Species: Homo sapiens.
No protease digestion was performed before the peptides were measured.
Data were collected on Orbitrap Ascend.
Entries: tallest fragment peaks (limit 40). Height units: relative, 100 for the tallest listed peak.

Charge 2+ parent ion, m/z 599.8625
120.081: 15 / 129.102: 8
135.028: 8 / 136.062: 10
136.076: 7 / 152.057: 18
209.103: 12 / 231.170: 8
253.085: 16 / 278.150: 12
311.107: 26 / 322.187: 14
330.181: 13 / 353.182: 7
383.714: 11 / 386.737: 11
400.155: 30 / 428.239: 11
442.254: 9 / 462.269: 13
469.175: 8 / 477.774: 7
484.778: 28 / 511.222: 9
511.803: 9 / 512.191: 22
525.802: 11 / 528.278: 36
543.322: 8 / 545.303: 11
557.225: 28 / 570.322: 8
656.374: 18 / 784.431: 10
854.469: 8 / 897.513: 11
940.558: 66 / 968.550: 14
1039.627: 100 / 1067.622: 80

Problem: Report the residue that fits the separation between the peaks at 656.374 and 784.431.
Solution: Here the gap is 128.057, a match for glutamine (Q) with its residue mass of 128.059.

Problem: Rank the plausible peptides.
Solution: RELEKQLAVL
Assignment confidence: confident

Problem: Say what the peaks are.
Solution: 231.17 -> y2 | 383.71 -> b6-H2O²⁺ | 484.78 -> b8²⁺ | 525.80 -> b9-NH3²⁺ | 528.28 -> b4 | 656.37 -> b5 | 784.43 -> b6 | 897.51 -> b7 | 940.56 -> a8 | 968.55 -> b8 | 1039.63 -> a9 | 1067.62 -> b9

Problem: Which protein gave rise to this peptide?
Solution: Cingulin (CGN, Q9P2M7), residues 660 to 669.

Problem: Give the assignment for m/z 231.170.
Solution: At m/z 231.170: y2, corresponding to the last 2 residues (VL), charge 1+.